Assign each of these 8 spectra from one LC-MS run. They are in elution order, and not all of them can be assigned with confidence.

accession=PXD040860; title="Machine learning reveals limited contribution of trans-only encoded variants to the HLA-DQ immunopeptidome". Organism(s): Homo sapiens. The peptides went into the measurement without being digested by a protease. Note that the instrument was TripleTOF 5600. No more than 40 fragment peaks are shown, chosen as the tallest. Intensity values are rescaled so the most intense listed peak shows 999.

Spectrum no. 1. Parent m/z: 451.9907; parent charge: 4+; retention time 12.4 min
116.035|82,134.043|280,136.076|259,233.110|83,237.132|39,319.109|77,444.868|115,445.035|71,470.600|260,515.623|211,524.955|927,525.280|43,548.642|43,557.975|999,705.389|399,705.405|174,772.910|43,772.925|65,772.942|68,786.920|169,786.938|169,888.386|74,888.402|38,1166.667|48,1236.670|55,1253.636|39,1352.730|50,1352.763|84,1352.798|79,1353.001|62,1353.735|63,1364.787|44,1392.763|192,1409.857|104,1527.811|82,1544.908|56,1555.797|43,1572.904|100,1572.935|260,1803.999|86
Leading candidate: RPGRGEPRFISVGYVD
Estimated confidence: 90%
Calculated monoisotopic mass: 1803.9380 Da
Marked peaks:
116.035|82 = y1-H2O,134.043|280 = y1,136.076|259 = imm. Y,233.110|83 = y2,237.132|39 = b2-NH3,319.109|77 = unknown,444.868|115 = unknown,445.035|71 = unknown,470.600|260 = b13+++,515.623|211 = unknown,524.955|927 = b14+++,525.280|43 = unknown,548.642|43 = unknown,557.975|999 = b15+++,705.389|399 = b13++,705.405|174 = unknown,772.910|43 = unknown,772.925|65 = unknown,772.942|68 = unknown,786.920|169 = b14++,786.938|169 = unknown,888.386|74 = unknown,888.402|38 = unknown,1166.667|48 = b10,1236.670|55 = b11-NH3,1253.636|39 = unknown,1352.730|50 = unknown,1352.763|84 = b12,1352.798|79 = unknown,1353.001|62 = unknown,1353.735|63 = unknown,1364.787|44 = unknown,1392.763|192 = b13-NH3,1409.857|104 = unknown,1527.811|82 = unknown,1544.908|56 = unknown,1555.797|43 = b14-NH3,1572.904|100 = unknown,1572.935|260 = unknown,1803.999|86 = unknown

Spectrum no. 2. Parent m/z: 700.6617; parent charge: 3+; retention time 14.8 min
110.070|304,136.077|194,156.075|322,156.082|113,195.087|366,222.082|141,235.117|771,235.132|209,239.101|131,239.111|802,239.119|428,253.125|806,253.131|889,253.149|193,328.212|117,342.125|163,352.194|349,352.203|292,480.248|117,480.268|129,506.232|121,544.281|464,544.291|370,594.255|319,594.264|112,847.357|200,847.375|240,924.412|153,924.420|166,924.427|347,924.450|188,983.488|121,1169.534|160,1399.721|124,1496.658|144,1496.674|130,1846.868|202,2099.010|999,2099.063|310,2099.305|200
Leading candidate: THIQFTSWPDHGVPEDPH
Estimated confidence: 90%
Calculated monoisotopic mass: 2098.9497 Da
Marked peaks:
110.070|304 = imm. H,136.077|194 = unknown,156.075|322 = y1,156.082|113 = unknown,195.087|366 = unknown,222.082|141 = unknown,235.117|771 = y2-H2O,235.132|209 = unknown,239.101|131 = unknown,239.111|802 = b2,239.119|428 = unknown,253.125|806 = unknown,253.131|889 = y2,253.149|193 = unknown,328.212|117 = unknown,342.125|163 = int(PED),352.194|349 = b3,352.203|292 = unknown,480.248|117 = b4,480.268|129 = unknown,506.232|121 = int(PDHGV),544.281|464 = unknown,544.291|370 = unknown,594.255|319 = y5,594.264|112 = unknown,847.357|200 = unknown,847.375|240 = unknown,924.412|153 = unknown,924.420|166 = b16++,924.427|347 = unknown,924.450|188 = unknown,983.488|121 = b8-H2O,1169.534|160 = unknown,1399.721|124 = unknown,1496.658|144 = unknown,1496.674|130 = unknown,1846.868|202 = unknown,2099.010|999 = unknown,2099.063|310 = unknown,2099.305|200 = unknown

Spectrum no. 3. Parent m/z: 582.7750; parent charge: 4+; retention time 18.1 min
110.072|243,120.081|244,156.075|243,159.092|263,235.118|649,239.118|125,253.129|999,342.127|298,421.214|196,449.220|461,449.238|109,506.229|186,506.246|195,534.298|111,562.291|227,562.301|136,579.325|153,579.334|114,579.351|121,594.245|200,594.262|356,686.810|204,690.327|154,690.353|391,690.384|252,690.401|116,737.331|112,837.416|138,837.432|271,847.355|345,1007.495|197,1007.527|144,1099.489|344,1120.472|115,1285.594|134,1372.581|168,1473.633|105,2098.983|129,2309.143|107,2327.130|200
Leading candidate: EVTHIQFTSWPDHGVPEDPH
Estimated confidence: 90%
Calculated monoisotopic mass: 2327.0607 Da
Marked peaks:
110.072|243 = imm. H,120.081|244 = imm. F,156.075|243 = y1,159.092|263 = imm. W,235.118|649 = y2-H2O,239.118|125 = unknown,253.129|999 = y2,342.127|298 = int(PED),421.214|196 = unknown,449.220|461 = b4-H2O,449.238|109 = unknown,506.229|186 = unknown,506.246|195 = unknown,534.298|111 = unknown,562.291|227 = unknown,562.301|136 = b5-H2O,579.325|153 = unknown,579.334|114 = unknown,579.351|121 = unknown,594.245|200 = y5,594.262|356 = unknown,686.810|204 = y12++,690.327|154 = unknown,690.353|391 = b6-H2O,690.384|252 = unknown,690.401|116 = unknown,737.331|112 = y13++,837.416|138 = unknown,837.432|271 = b7-H2O,847.355|345 = unknown,1007.495|197 = unknown,1007.527|144 = unknown,1099.489|344 = y10,1120.472|115 = unknown,1285.594|134 = unknown,1372.581|168 = y12,1473.633|105 = y13,2098.983|129 = unknown,2309.143|107 = unknown,2327.130|200 = unknown

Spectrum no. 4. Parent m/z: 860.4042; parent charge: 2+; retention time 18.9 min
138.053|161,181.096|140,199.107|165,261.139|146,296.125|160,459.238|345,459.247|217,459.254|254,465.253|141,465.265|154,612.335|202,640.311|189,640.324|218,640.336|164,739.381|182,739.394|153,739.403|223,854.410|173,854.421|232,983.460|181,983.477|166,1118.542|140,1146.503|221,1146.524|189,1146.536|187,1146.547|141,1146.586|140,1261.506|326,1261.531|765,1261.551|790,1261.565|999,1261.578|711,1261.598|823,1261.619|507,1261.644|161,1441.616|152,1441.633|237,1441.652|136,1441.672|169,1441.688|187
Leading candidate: IQNHFVDEYDPTIE
Estimated confidence: 90%
Calculated monoisotopic mass: 1718.7788 Da
Marked peaks:
138.053|161 = unknown,181.096|140 = unknown,199.107|165 = unknown,261.139|146 = unknown,296.125|160 = unknown,459.238|345 = unknown,459.247|217 = y4,459.254|254 = unknown,465.253|141 = unknown,465.265|154 = unknown,612.335|202 = unknown,640.311|189 = unknown,640.324|218 = b5,640.336|164 = unknown,739.381|182 = unknown,739.394|153 = b6,739.403|223 = unknown,854.410|173 = unknown,854.421|232 = b7,983.460|181 = b8,983.477|166 = unknown,1118.542|140 = unknown,1146.503|221 = unknown,1146.524|189 = b9,1146.536|187 = unknown,1146.547|141 = unknown,1146.586|140 = unknown,1261.506|326 = unknown,1261.531|765 = unknown,1261.551|790 = b10,1261.565|999 = unknown,1261.578|711 = unknown,1261.598|823 = unknown,1261.619|507 = unknown,1261.644|161 = unknown,1441.616|152 = unknown,1441.633|237 = b12-H2O,1441.652|136 = unknown,1441.672|169 = unknown,1441.688|187 = unknown

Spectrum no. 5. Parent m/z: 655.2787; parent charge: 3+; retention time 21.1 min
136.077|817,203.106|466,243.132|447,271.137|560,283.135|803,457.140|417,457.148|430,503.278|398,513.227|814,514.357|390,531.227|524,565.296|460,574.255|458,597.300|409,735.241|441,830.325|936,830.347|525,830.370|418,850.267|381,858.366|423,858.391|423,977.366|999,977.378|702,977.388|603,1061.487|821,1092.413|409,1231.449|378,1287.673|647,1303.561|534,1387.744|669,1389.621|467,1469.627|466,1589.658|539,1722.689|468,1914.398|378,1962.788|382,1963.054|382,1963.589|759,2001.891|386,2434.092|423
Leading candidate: IEPEDDYDDVEIPANTE
Estimated confidence: 30%
Marked peaks:
136.077|817 = imm. Y,203.106|466 = unknown,243.132|447 = b2,271.137|560 = unknown,283.135|803 = unknown,457.140|417 = unknown,457.148|430 = unknown,503.278|398 = unknown,513.227|814 = y5-H2O,514.357|390 = unknown,531.227|524 = unknown,565.296|460 = unknown,574.255|458 = unknown,597.300|409 = unknown,735.241|441 = unknown,830.325|936 = unknown,830.347|525 = unknown,830.370|418 = unknown,850.267|381 = unknown,858.366|423 = unknown,858.391|423 = unknown,977.366|999 = unknown,977.378|702 = b8,977.388|603 = unknown,1061.487|821 = unknown,1092.413|409 = b9,1231.449|378 = unknown,1287.673|647 = unknown,1303.561|534 = unknown,1387.744|669 = unknown,1389.621|467 = unknown,1469.627|466 = unknown,1589.658|539 = unknown,1722.689|468 = unknown,1914.398|378 = unknown,1962.788|382 = unknown,1963.054|382 = unknown,1963.589|759 = unknown,2001.891|386 = unknown,2434.092|423 = unknown

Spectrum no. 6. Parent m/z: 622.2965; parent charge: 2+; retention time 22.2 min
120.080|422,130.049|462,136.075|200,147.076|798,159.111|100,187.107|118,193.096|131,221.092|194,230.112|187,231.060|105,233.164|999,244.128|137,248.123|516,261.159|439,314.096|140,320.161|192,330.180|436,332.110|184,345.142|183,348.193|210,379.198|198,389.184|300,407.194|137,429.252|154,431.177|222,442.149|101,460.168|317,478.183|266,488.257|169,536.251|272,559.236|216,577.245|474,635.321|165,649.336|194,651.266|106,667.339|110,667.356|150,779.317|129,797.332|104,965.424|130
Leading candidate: FISVGYVDDTQ
Estimated confidence: 99%
Calculated monoisotopic mass: 1242.5768 Da
Marked peaks:
120.080|422 = imm. F,130.049|462 = y1-NH3,136.075|200 = imm. Y,147.076|798 = y1,159.111|100 = int(SV-CO),187.107|118 = int(SV),193.096|131 = int(GY-CO),221.092|194 = int(GY),230.112|187 = y2-H2O,231.060|105 = int(DD),233.164|999 = a2,244.128|137 = int(SVG),248.123|516 = y2,261.159|439 = b2,314.096|140 = int(DDT-H2O),320.161|192 = int(VGY),330.180|436 = b3-H2O,332.110|184 = int(DDT),345.142|183 = y3-H2O,348.193|210 = b3,379.198|198 = unknown,389.184|300 = unknown,407.194|137 = int(SVGY),429.252|154 = b4-H2O,431.177|222 = int(VDDT),442.149|101 = unknown,460.168|317 = y4-H2O,478.183|266 = y4,488.257|169 = unknown,536.251|272 = unknown,559.236|216 = y5-H2O,577.245|474 = y5,635.321|165 = unknown,649.336|194 = b6-H2O,651.266|106 = unknown,667.339|110 = b6,667.356|150 = unknown,779.317|129 = y7-H2O,797.332|104 = y7,965.424|130 = y9-H2O

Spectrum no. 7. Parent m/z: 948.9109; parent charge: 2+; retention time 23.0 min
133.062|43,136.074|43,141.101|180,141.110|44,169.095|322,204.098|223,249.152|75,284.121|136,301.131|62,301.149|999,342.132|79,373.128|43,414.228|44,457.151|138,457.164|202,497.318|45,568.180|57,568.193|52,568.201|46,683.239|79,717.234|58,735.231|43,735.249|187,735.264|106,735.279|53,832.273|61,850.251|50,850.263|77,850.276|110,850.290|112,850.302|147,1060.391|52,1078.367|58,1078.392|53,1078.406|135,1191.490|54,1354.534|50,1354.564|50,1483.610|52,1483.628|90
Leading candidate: YIEPEDDYDDVEIPAN
Estimated confidence: 90%
Calculated monoisotopic mass: 1895.7949 Da
Marked peaks:
133.062|43 = y1,136.074|43 = imm. Y,141.101|180 = unknown,141.110|44 = unknown,169.095|322 = unknown,204.098|223 = y2,249.152|75 = unknown,284.121|136 = y3-NH3,301.131|62 = unknown,301.149|999 = y3,342.132|79 = int(PED),373.128|43 = unknown,414.228|44 = y4,457.151|138 = unknown,457.164|202 = unknown,497.318|45 = unknown,568.180|57 = unknown,568.193|52 = unknown,568.201|46 = unknown,683.239|79 = unknown,717.234|58 = unknown,735.231|43 = unknown,735.249|187 = int(PEDDYD),735.264|106 = unknown,735.279|53 = unknown,832.273|61 = unknown,850.251|50 = unknown,850.263|77 = unknown,850.276|110 = unknown,850.290|112 = unknown,850.302|147 = unknown,1060.391|52 = unknown,1078.367|58 = unknown,1078.392|53 = unknown,1078.406|135 = unknown,1191.490|54 = unknown,1354.534|50 = b11,1354.564|50 = unknown,1483.610|52 = unknown,1483.628|90 = unknown

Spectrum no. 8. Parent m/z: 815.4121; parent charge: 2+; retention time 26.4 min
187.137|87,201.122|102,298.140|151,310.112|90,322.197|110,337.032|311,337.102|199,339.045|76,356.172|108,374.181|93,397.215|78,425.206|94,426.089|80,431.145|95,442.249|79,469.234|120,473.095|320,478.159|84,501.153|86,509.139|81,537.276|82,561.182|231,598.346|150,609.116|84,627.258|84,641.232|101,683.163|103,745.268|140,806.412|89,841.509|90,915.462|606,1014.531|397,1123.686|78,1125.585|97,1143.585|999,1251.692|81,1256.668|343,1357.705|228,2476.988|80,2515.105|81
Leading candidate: SGQTIEVTSEYLFR
Estimated confidence: 90%
Calculated monoisotopic mass: 1628.8046 Da
Marked peaks:
187.137|87 = unknown,201.122|102 = unknown,298.140|151 = unknown,310.112|90 = unknown,322.197|110 = unknown,337.032|311 = unknown,337.102|199 = unknown,339.045|76 = unknown,356.172|108 = unknown,374.181|93 = unknown,397.215|78 = unknown,425.206|94 = unknown,426.089|80 = unknown,431.145|95 = unknown,442.249|79 = unknown,469.234|120 = b5-H2O,473.095|320 = unknown,478.159|84 = unknown,501.153|86 = unknown,509.139|81 = unknown,537.276|82 = unknown,561.182|231 = unknown,598.346|150 = y4,609.116|84 = unknown,627.258|84 = unknown,641.232|101 = unknown,683.163|103 = unknown,745.268|140 = unknown,806.412|89 = precursor-H2O++,841.509|90 = unknown,915.462|606 = y7,1014.531|397 = y8,1123.686|78 = unknown,1125.585|97 = y9-H2O,1143.585|999 = y9,1251.692|81 = unknown,1256.668|343 = y10,1357.705|228 = y11,2476.988|80 = unknown,2515.105|81 = unknown